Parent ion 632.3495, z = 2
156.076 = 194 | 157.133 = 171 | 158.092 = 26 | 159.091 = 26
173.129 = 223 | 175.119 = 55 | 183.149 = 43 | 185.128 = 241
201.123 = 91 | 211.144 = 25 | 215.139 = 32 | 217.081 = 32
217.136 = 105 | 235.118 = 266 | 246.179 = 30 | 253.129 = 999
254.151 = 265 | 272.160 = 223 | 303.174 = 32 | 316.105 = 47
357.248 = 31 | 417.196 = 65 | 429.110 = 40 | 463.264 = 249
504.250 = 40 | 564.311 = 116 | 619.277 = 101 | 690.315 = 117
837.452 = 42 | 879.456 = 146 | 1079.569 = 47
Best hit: IASITDVTPIPH, probability 0.99
Mods: none
Calculated mass: 1262.6871 Da
Share of listed intensity explained: 83%
Cleavages seen: 7 of 11
Observed mass: 1262.684 Da
Specificity: one end was not made by the enzyme
Order not shown by the fragments: I1-A2, T5-V7, P9-I10
Labelled peaks:
m/z 156.08: y(1)
m/z 253.13: y(2)
m/z 463.26: y(4)
m/z 564.31: y(5)
m/z 879.46: y(8)
m/z 1079.57: y(10)
m/z 185.13: b(2)
m/z 272.16: b(3)
m/z 235.12: y(2)-H2O
m/z 254.15: b(3)-H2O
m/z 157.13: a(2)
m/z 173.13: internal-SI-CO
m/z 183.15: internal-PI-CO
m/z 201.12: internal-SI
m/z 211.14: internal-PI
m/z 215.14: internal-IT
m/z 217.08: internal-TD
m/z 417.20: internal-SITD

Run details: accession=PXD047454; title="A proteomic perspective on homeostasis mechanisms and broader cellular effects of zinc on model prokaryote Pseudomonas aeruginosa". Source species: Pseudomonas aeruginosa PAO1. The digestion used trypsin. Analysis was carried out on Q Exactive.